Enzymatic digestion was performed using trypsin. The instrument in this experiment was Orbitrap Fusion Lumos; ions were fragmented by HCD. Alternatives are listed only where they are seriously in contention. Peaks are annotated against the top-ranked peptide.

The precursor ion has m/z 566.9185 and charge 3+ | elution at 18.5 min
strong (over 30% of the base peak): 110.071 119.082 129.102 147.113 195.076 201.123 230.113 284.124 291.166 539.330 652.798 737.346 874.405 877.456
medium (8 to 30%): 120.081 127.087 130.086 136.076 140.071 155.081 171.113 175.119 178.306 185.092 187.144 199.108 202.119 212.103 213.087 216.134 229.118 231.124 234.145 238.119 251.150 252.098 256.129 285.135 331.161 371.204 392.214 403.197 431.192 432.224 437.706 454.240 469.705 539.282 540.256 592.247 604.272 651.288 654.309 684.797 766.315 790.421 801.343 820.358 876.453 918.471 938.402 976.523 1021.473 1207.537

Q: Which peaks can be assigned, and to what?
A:
147.11: y1
234.15: y2
291.17: y3
392.21: y4
539.28: y5
654.31: y6
801.34: y7
938.40: y8
469.71: y8++
684.80: y12++
230.11: b2
331.16: b3
129.10: y1-H2O
130.09: y1-NH3
216.13: y2-H2O
737.35: y7-CH4SO
874.41: y8-CH4SO
437.71: y8-CH4SO++
1021.47: y9-CH4SO
1207.54: y11-CH4SO
652.80: y12-CH4SO++
212.10: b2-H2O
213.09: b2-NH3
202.12: a2
238.12: int TPG-H2O
256.13: int TPG
284.12: int PGE
431.19: int PGEF
110.07: imm(H)
120.08: imm(F)

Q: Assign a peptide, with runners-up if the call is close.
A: {"TQTPGEFHM(ox)DFTGSK": 0.99}

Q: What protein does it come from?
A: Tyrosinase copper-binding domain-containing protein (O3P69_004988, A0AAW0UDF1), residues 176 to 190 (shared; other genes: 1).